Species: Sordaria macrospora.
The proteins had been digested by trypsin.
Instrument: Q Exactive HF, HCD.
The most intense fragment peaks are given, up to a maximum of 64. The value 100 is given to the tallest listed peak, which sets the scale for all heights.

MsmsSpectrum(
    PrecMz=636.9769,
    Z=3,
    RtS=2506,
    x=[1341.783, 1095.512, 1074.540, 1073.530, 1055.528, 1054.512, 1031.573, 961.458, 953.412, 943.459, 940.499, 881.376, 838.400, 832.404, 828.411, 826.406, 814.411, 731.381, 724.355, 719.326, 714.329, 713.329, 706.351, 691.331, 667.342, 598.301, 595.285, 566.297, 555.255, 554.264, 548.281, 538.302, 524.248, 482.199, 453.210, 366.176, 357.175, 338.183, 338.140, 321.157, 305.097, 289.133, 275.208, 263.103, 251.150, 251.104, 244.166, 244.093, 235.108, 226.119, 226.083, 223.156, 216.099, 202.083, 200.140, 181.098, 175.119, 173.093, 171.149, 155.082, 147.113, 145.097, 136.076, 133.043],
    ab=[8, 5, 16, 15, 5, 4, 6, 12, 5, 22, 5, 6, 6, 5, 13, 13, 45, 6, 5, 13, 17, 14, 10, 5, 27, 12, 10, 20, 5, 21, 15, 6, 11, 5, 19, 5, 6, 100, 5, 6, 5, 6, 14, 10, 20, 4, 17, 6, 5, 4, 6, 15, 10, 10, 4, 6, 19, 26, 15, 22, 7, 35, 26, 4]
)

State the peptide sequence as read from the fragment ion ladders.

The precursor's neutral mass is 1907.909 Da, given m/z 636.9769 and charge 3+.

The y-ion series, read from the C-terminus, with a start of 19.018 (water plus a proton):
y1 175.119: +156.101 = R
y2 338.183: +163.064 = Y
y4 554.264: +216.081 = a gap consistent with D + T, or E + S
y5 667.342: +113.078 = L/I
y6 814.411: +147.069 = F
y7 943.459: +129.048 = E
The gap from the last y ion to the whole peptide (MH+) is 965.46, which corresponds to an unresolved gap

For the b series, read from the N-terminus and start from a proton (1.007):
b2 251.150: +250.143 = a gap consistent with H + L/I
b3 366.176: +115.026 = D
b4 453.210: +87.034 = S
b5 566.297: +113.087 = L/I
b7 724.355: +158.058 = a gap consistent with A + S, or G + T
b8 838.400: +114.045 = N
b10 1095.512: +257.112 = a gap consistent with A + W, or E + Q

Given the precursor mass, the b ion at 838.400 and the y ion at 943.459 break bonds that are 128.06 apart: Q

These steps get as far as (250.143 Da)DSL(158.058 Da)NQEFL(216.081 Da)YR, leaving the gaps open. Read L as L or I.

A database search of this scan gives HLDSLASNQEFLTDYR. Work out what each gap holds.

HL weighs 250.143, for the gap of 250.143.
AS weighs 158.069, for the gap of 158.058.
TD weighs 216.075, for the gap of 216.081.
Its calculated mass is 1907.901 Da, and the precursor gives 1907.909.

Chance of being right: 0.99
What each peak is: y2 at 338.18, y6 at 814.41, y5 at 667.34, Y immonium at 136.08, y7 at 943.46, y4 at 554.26, b2 at 251.15, b5 at 566.30, b4 at 453.21, y1 at 175.12, a2 at 223.16, b5-H2O at 548.28, b7-H2O at 706.35, int SN at 202.08, y2-NH3 at 321.16, b8 at 838.40, a5 at 538.30, b7 at 724.36, b3 at 366.18, b10 at 1095.51